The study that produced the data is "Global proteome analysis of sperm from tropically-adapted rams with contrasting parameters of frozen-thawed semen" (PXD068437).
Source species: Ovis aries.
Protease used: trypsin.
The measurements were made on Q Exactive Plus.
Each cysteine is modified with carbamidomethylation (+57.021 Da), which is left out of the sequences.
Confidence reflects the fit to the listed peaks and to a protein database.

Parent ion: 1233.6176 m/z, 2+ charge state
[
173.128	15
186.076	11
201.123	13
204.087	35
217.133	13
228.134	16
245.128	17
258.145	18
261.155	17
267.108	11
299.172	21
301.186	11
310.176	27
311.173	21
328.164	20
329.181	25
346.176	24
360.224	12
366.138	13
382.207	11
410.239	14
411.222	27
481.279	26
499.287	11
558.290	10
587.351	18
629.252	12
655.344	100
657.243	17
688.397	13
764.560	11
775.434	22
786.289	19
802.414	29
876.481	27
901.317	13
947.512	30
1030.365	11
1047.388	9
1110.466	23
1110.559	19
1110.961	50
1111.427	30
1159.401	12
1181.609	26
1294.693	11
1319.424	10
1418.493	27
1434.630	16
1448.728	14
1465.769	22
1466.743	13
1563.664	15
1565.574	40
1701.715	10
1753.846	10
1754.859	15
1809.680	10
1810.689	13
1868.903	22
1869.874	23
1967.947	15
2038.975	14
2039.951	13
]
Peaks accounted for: {"173.128": "a2", "201.123": "b2", "228.134": "internal-VGA", "258.145": "b3", "261.155": "y2", "299.172": "internal-NLA", "301.186": "a4", "311.173": "b4-H2O", "329.181": "b4", "360.224": "y3", "410.239": "b5-H2O", "481.279": "b6-H2O", "499.287": "b6", "587.351": "y6", "688.397": "y7", "775.434": "y8", "876.481": "y9", "947.512": "y10", "1110.559": "y11", "1181.609": "y12", "1294.693": "y13", "1448.728": "y15-NH3", "1465.769": "y15", "1753.846": "y17", "1754.859": "y17 iso1", "1868.903": "y18", "1967.947": "y19", "2038.975": "y20"}
Peptide call: TVGAVAVDCQGNLAYATSTGGIVNK
How sure: 0.99
Mods: only the fixed ones
Chemical formula: C104H172N30O37S
Monoisotopic mass: 2465.2220 Da
Share of listed intensity explained: 40%
Backbone bonds with an ion: 18 of 24
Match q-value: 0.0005
Neutral mass: 2465.221 Da